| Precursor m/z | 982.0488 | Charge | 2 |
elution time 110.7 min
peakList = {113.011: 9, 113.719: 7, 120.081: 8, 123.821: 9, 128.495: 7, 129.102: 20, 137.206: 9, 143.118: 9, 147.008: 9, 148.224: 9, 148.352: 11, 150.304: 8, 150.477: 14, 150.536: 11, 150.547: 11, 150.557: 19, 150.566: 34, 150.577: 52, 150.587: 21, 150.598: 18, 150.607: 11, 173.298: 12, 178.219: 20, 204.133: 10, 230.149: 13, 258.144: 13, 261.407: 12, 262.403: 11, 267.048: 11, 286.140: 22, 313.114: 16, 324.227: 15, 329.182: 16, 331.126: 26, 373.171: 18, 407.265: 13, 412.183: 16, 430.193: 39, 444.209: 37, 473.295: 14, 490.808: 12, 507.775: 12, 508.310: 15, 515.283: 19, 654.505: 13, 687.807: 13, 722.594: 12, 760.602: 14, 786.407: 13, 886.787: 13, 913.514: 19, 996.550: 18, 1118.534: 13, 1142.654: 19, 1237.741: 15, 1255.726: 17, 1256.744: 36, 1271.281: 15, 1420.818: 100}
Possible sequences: {"AVDSGIPLLTNFQVTKLF": "90%"}
PTMs: none; Intensity explained: 30%; Precursor neutral mass: 1962.083 Da; Order taken from the database: A1-D3, P7-T10, N11-V14, K16-F18
Peak assignments: 120.081 imm(F), 143.118 a2, 258.144 a3, 286.140 b3, 324.227 int. IPL, 329.182 int. LTN, 373.171 b4, 407.265 y3, 412.183 b5-H2O, 430.193 b5, 508.310 y4, 996.550 y8, 1420.818 y12

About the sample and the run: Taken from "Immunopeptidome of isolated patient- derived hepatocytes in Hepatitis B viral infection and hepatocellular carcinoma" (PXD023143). This one is from Homo sapiens. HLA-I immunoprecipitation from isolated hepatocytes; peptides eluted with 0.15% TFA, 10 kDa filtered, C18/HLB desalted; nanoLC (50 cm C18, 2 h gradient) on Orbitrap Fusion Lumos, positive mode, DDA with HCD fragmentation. Conditions of this sample: extract: HLA-I bound peptides (immunoprecipitation). The peptides were not produced by a protease digestion step. The instrument was Orbitrap Fusion Lumos, and the fragmentation method was HCD.